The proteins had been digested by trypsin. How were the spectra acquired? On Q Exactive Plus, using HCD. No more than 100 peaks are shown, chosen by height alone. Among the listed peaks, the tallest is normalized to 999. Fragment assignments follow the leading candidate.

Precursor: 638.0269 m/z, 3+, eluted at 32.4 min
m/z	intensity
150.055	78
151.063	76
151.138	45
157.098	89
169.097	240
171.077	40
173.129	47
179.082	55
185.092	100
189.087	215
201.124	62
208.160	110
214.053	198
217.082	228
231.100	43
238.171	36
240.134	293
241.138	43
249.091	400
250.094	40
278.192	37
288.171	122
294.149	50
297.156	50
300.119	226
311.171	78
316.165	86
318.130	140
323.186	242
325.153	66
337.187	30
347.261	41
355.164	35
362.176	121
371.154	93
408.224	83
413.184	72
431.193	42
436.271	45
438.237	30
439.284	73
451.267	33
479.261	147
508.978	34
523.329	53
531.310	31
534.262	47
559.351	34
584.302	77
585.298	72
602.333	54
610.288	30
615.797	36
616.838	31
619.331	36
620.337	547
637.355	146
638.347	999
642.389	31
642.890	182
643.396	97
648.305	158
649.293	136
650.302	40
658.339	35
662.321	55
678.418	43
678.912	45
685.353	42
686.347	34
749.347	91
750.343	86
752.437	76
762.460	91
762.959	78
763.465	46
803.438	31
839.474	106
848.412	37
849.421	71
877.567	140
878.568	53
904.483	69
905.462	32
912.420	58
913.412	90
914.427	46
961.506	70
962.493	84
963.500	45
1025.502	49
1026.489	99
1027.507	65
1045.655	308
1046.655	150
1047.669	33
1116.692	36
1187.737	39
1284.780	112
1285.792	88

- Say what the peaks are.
  151.138 y1, 347.261 y3, 877.567 y8, 439.284 y8 2+, 1045.655 y10, 523.329 y10 2+, 1116.692 y11, 1187.737 y12, 1284.780 y13, 642.890 y13 2+, 678.418 y14 2+, 762.460 y16 2+, 217.082 b2, 318.130 b3, 300.119 b3-H2O, 371.154 b4-H2O, 610.288 b7-H2O, 849.421 b10-H2O, 189.087 a2, 240.134 APA internal, 311.171 APAA internal, 337.187 PAAP internal, 408.224 PAAPA internal, 479.261 PAAPAA internal, 531.310 PAEK[Label:2H(4)]T internal, 241.138 APA internal iso1, 643.396 y13 2+ iso1, 762.959 y16 2+ iso1, 763.465 y16 2+ iso2, 878.568 y8 iso1, 1046.655 y10 iso1, 1285.792 y13 iso1

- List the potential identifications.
  - SETAPAAPAAPAPAEK[Label:2H(4)]TPVK[Label:2H(4)] - 99%